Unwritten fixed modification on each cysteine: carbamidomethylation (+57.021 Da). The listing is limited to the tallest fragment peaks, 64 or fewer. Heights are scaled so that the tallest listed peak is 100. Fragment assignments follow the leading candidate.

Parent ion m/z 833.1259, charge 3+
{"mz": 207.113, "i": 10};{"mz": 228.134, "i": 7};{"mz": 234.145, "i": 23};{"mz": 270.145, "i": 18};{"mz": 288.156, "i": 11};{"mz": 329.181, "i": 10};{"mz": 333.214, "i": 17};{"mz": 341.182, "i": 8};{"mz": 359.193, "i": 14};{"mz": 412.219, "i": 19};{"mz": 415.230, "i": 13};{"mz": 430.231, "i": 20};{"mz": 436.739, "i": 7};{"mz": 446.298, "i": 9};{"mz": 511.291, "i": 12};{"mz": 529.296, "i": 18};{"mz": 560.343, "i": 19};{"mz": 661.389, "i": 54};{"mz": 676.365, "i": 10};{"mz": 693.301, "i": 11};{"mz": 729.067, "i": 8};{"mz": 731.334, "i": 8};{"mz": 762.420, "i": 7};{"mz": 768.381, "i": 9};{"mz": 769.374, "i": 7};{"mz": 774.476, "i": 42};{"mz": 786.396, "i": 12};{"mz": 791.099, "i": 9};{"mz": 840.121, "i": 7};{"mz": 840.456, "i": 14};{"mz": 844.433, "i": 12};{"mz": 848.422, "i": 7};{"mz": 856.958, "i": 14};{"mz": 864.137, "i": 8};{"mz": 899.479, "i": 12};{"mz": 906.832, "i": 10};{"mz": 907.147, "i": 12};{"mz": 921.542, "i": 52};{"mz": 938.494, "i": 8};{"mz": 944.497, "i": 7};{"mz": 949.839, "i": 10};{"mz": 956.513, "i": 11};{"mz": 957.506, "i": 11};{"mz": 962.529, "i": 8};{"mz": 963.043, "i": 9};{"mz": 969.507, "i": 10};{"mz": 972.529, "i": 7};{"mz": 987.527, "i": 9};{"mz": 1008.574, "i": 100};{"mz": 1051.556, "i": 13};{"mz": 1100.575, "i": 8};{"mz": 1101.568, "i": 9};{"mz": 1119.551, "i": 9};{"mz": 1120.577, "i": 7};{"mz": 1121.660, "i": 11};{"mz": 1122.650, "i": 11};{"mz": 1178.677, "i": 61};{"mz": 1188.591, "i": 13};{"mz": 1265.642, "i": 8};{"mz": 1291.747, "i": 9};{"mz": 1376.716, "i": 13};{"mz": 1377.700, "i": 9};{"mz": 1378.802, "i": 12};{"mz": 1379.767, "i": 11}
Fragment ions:
228.134	VQ internal
234.145	y2
270.145	b3-H2O
288.156	b3
329.181	LTN internal
333.214	y3
341.182	b4-H2O
359.193	b4
412.219	b5-H2O
430.231	b5
446.298	y4
511.291	b6-H2O
529.296	b6
560.343	y5
661.389	y6
762.420	y14-H2O 2+
768.381	b8-H2O
769.374	b8-NH3
774.476	y7
786.396	b8
899.479	b9
921.542	y8
938.494	b10-H2O
956.513	b10
1008.574	y9
1101.568	b11-H2O
1121.660	y10
1178.677	y11
1188.591	b12-H2O
1291.747	y12
1376.716	b14
1378.802	y13
ID: SSLAAVQELGYSLGISFLTNIVSK
P(correct): 99%
Close rivals: -
Modified residues: none
Error: +3.3 ppm
Source protein: Zinc finger and BTB domain-containing protein 21 (ZBTB21, Q9ULJ3)
Protein's organism: Homo sapiens
Precursor neutral mass: 2496.356 Da
Residues whose order the peaks leave open: S1-L3, Q7-E8, S23-K24

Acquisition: Sample organism: Homo sapiens. Conditions of this sample: strain: U2OS; treatment: untreated; time: 0 h; extract: His10-SUMO-2 conjugate purification (denaturing). Protein digestion was performed with trypsin. Spectra were acquired by HCD fragmentation.